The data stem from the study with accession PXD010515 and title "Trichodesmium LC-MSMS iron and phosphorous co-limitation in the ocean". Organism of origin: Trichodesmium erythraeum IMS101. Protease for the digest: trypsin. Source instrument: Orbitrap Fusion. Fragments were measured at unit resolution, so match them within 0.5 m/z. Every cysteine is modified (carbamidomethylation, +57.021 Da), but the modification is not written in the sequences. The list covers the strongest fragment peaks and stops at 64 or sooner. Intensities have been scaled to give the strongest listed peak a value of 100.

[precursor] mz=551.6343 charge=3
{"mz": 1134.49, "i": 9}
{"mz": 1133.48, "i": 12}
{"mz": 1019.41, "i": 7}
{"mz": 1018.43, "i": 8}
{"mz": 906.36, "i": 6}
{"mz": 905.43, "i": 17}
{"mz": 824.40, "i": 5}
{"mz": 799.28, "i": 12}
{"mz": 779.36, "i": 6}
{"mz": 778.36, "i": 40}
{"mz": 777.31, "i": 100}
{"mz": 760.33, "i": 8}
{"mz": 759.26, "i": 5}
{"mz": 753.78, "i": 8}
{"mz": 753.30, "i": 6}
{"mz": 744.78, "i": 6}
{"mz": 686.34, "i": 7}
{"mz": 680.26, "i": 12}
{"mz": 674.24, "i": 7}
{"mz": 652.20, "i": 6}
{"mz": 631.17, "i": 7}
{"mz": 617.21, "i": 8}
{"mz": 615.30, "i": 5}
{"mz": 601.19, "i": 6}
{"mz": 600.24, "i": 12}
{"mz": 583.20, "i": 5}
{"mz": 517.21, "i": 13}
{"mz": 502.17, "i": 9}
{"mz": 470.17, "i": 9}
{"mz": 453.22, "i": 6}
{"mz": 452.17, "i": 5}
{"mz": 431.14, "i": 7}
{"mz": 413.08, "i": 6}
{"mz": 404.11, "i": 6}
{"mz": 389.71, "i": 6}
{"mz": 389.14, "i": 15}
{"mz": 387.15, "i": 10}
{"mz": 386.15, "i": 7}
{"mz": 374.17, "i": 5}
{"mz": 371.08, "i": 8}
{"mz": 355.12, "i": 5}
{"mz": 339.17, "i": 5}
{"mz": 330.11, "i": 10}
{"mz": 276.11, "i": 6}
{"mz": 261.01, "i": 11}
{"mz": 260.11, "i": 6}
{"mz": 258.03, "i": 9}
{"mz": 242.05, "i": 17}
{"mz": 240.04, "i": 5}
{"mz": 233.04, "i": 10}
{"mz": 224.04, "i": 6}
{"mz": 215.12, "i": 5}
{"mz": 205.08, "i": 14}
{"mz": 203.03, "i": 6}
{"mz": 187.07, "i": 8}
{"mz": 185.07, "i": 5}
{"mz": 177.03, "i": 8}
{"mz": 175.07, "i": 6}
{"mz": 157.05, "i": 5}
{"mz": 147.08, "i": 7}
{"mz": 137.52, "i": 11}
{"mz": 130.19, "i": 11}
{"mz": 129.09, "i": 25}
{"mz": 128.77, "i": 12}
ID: FGTTIDLKPYLQEK, 99%
Precursor error: -0.6 ppm; Share of listed intensity explained: 59%; Source protein: Nitroreductase domain-containing protein (Tery_4337, Q10WP5); Protein positions: 62-75; Protein's organism: Trichodesmium erythraeum; Measured neutral mass: 1651.881 Da
Ion assignments:
{"mz": 1134.49, "i": 9} y9 iso1
{"mz": 1133.48, "i": 12} y9
{"mz": 1019.41, "i": 7} y8 iso1
{"mz": 1018.43, "i": 8} y8
{"mz": 906.36, "i": 6} y7 iso1
{"mz": 905.43, "i": 17} y7
{"mz": 824.40, "i": 5} n/a
{"mz": 799.28, "i": 12} n/a
{"mz": 779.36, "i": 6} n/a
{"mz": 778.36, "i": 40} y6 iso1
{"mz": 777.31, "i": 100} y6
{"mz": 760.33, "i": 8} y6-NH3
{"mz": 759.26, "i": 5} y6-H2O
{"mz": 753.78, "i": 8} n/a
{"mz": 753.30, "i": 6} y13++
{"mz": 744.78, "i": 6} n/a
{"mz": 686.34, "i": 7} n/a
{"mz": 680.26, "i": 12} y5
{"mz": 674.24, "i": 7} y11++
{"mz": 652.20, "i": 6} n/a
{"mz": 631.17, "i": 7} n/a
{"mz": 617.21, "i": 8} b6-H2O
{"mz": 615.30, "i": 5} n/a
{"mz": 601.19, "i": 6} n/a
{"mz": 600.24, "i": 12} n/a
{"mz": 583.20, "i": 5} n/a
{"mz": 517.21, "i": 13} y4
{"mz": 502.17, "i": 9} b5-H2O
{"mz": 470.17, "i": 9} n/a
{"mz": 453.22, "i": 6} y7++
{"mz": 452.17, "i": 5} n/a
{"mz": 431.14, "i": 7} n/a
{"mz": 413.08, "i": 6} n/a
{"mz": 404.11, "i": 6} y3
{"mz": 389.71, "i": 6} n/a
{"mz": 389.14, "i": 15} y6++ or b4-H2O
{"mz": 387.15, "i": 10} y3-NH3
{"mz": 386.15, "i": 7} y3-H2O
{"mz": 374.17, "i": 5} n/a
{"mz": 371.08, "i": 8} n/a
{"mz": 355.12, "i": 5} n/a
{"mz": 339.17, "i": 5} n/a
{"mz": 330.11, "i": 10} n/a
{"mz": 276.11, "i": 6} y2
{"mz": 261.01, "i": 11} n/a
{"mz": 260.11, "i": 6} n/a
{"mz": 258.03, "i": 9} y2-H2O
{"mz": 242.05, "i": 17} n/a
{"mz": 240.04, "i": 5} n/a
{"mz": 233.04, "i": 10} n/a
{"mz": 224.04, "i": 6} n/a
{"mz": 215.12, "i": 5} n/a
{"mz": 205.08, "i": 14} b2
{"mz": 203.03, "i": 6} n/a
{"mz": 187.07, "i": 8} b2-H2O
{"mz": 185.07, "i": 5} n/a
{"mz": 177.03, "i": 8} a2
{"mz": 175.07, "i": 6} n/a
{"mz": 157.05, "i": 5} n/a
{"mz": 147.08, "i": 7} y1
{"mz": 137.52, "i": 11} n/a
{"mz": 130.19, "i": 11} n/a
{"mz": 129.09, "i": 25} y1-H2O
{"mz": 128.77, "i": 12} n/a